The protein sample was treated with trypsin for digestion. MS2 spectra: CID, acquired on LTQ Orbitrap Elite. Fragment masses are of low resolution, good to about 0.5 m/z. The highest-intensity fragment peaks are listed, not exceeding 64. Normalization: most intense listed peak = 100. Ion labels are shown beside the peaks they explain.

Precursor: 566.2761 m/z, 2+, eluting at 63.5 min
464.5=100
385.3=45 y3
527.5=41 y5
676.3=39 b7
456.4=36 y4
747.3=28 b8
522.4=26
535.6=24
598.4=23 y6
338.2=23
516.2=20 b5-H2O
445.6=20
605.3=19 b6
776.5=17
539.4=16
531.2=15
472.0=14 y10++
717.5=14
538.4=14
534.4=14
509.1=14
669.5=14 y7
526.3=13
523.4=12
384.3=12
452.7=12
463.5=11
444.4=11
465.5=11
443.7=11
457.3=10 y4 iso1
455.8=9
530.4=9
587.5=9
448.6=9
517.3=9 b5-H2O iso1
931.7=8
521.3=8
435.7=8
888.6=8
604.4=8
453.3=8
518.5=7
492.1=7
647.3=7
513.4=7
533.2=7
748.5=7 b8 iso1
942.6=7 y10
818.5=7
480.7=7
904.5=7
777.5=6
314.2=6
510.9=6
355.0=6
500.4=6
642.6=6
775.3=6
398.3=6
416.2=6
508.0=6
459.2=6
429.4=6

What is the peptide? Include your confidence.
  [Acetyl]-M[Oxidation]EGSAAAAPLR (confidence 99%)

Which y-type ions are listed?
y3, y4, y5, y6, y7 and y10.